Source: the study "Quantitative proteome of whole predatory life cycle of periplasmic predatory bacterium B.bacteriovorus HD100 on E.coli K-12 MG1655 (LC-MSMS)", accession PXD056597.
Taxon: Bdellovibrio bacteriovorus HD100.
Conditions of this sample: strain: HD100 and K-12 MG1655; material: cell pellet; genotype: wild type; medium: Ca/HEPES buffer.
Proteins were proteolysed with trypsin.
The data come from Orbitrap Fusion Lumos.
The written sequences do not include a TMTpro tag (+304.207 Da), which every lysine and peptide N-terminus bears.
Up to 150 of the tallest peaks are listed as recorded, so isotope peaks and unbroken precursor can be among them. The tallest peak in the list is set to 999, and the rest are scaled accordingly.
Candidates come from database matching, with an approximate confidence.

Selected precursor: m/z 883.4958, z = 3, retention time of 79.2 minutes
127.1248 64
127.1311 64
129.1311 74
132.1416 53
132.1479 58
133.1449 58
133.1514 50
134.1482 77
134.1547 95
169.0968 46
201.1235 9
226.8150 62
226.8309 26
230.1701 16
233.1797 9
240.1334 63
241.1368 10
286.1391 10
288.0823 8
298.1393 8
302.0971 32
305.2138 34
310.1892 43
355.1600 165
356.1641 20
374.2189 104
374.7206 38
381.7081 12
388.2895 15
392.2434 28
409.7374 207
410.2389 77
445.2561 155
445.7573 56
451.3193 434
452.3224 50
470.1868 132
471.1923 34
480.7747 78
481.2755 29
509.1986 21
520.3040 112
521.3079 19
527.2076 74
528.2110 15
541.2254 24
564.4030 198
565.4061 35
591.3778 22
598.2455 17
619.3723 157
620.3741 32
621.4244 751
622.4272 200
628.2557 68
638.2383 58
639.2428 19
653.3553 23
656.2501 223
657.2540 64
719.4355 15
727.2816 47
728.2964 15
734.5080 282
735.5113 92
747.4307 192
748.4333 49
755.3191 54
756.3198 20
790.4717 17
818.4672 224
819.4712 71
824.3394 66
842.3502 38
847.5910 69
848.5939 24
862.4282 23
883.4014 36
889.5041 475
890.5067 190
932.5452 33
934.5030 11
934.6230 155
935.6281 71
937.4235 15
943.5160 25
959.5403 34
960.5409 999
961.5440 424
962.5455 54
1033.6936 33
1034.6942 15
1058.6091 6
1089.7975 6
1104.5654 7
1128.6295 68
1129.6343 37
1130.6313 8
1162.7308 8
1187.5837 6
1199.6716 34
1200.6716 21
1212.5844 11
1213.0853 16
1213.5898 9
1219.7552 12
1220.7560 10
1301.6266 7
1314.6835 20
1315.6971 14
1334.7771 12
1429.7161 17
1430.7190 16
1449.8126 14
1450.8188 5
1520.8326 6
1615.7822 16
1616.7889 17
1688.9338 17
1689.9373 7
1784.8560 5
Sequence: SQVQAAAPAADDGEVSLLGLK
Conf.: high, 99%
Calculated mass: 2647.4678 Da
Matched intensity: 79%
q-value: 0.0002
Species: Bdellovibrio bacteriovorus
Order not shown by the fragments: P8-A9
Assigned peaks: 127.1248 is reporter; 127.1311 is reporter; 129.1311 is reporter; 132.1416 is reporter; 132.1479 is reporter; 133.1449 is reporter; 133.1514 is reporter; 134.1482 is reporter; 134.1547 is reporter; 169.0968 is AP internal; 201.1235 is SL internal; 240.1334 is AAP internal; 241.1368 is AAP internal isotope; 286.1391 is GEV internal; 288.0823 is DDG internal; 302.0971 is ADD internal; 305.2138 is whole tag; 355.1600 is PAAD internal; 356.1641 is PAAD internal isotope; 392.2434 is b1+; 451.3193 is y1+; 452.3224 is y1+ isotope; 470.1868 is PAADD internal; 471.1923 is PAADD internal isotope; 520.3040 is b2+; 521.3079 is b2+ isotope; 527.2076 is PAADDG internal; 528.2110 is PAADDG internal isotope; 564.4030 is y2+; 565.4061 is y2+ isotope; 591.3778 is a3+; 619.3723 is b3+; 620.3741 is b3+ isotope; 621.4244 is y3+; 622.4272 is y3+ isotope; 719.4355 is a4+; 734.5080 is y4+; 735.5113 is y4+ isotope; 747.4307 is b4+; 748.4333 is b4+ isotope; 790.4717 is a5+; 818.4672 is b5+; 819.4712 is b5+ isotope; 847.5910 is y5+; 848.5939 is y5+ isotope; 889.5041 is b6+; 890.5067 is b6+ isotope; 932.5452 is a7+; 934.6230 is y6+; 935.6281 is y6+ isotope; 943.5160 is b7-NH3+; 960.5409 is b7+; 961.5440 is b7+ isotope; 962.5455 is b7+ 2nd isotope; 1033.6936 is y7+; 1034.6942 is y7+ isotope; 1128.6295 is b9+; 1129.6343 is b9+ isotope; 1130.6313 is b9+ 2nd isotope; 1162.7308 is y8+; 1199.6716 is b10+; 1200.6716 is b10+ isotope; 1219.7552 is y9+; 1220.7560 is y9+ isotope; 1314.6835 is b11+; 1315.6971 is b11+ isotope; 1334.7771 is y10+; 1429.7161 is b12+; 1430.7190 is b12+ isotope; 1449.8126 is y11+; 1450.8188 is y11+ isotope; 1520.8326 is y12+; 1615.7822 is b14+; 1616.7889 is b14+ isotope; 1688.9338 is y14+; 1689.9373 is y14+ isotope; 1784.8560 is b16-NH3+